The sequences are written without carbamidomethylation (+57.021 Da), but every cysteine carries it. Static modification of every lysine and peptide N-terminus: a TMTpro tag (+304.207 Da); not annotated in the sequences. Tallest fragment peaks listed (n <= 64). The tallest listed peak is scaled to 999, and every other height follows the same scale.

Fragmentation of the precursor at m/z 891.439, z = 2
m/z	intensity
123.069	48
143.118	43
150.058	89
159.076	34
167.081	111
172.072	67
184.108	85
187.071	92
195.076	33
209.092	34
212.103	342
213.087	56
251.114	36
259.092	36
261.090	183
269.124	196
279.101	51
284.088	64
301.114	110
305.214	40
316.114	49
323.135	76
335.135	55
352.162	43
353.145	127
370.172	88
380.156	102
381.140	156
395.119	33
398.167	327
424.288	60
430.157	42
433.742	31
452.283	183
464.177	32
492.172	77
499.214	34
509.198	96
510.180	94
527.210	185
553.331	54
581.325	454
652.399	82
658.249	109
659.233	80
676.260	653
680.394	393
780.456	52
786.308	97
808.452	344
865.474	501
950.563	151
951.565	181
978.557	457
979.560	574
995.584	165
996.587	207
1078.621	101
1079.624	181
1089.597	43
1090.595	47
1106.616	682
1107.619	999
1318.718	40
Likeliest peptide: FEVQGLQPNGEEM [0.99]
Chemical formula: C71[13C]7H121N17[15N]2O26S; Calculated monoisotopic mass: 1780.8626 Da; Share of listed intensity explained: 65%; Cleavages seen: 9 of 12; Protein: Ubiquitin-like modifier-activating enzyme 1 (Uba1, Q02053)
Ions assigned:
123.069	48	?
143.118	43	?
150.058	89	y1
159.076	34	GE-CO internal
167.081	111	?
172.072	67	NG internal
184.108	85	PN-CO internal
187.071	92	GE internal
195.076	33	?
209.092	34	?
212.103	342	PN internal
213.087	56	?
251.114	36	?
259.092	36	EE internal
261.090	183	y2-H2O
269.124	196	PNG internal
279.101	51	y2
284.088	64	?
301.114	110	NGE internal
305.214	40	cleaved tag
316.114	49	GEE internal
323.135	76	?
335.135	55	?
352.162	43	?
353.145	127	?
370.172	88	?
380.156	102	?
381.140	156	?
395.119	33	?
398.167	327	PNGE internal
424.288	60	a1
430.157	42	NGEE internal
433.742	31	?
452.283	183	b1
464.177	32	?
492.172	77	?
499.214	34	?
509.198	96	?
510.180	94	?
527.210	185	PNGEE internal
553.331	54	a2
581.325	454	b2
652.399	82	a3
658.249	109	y6-H2O
659.233	80	y6-NH3
676.260	653	y6
680.394	393	b3
780.456	52	a4
786.308	97	y7-H2O
808.452	344	b4
865.474	501	b5
950.563	151	a6
951.565	181	a6 iso1
978.557	457	b6
979.560	574	?
995.584	165	?
996.587	207	?
1078.621	101	a7
1079.624	181	?
1089.597	43	b7-NH3
1090.595	47	b7-NH3 iso1
1106.616	682	b7
1107.619	999	?
1318.718	40	?

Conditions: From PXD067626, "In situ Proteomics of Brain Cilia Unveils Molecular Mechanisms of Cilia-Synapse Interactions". This one is from Mus musculus. Sample conditions: extract: streptavidin-enriched biotinylated proteins; fraction: fraction 4. Peptides were generated by digestion with trypsin. Fragmentation: HCD.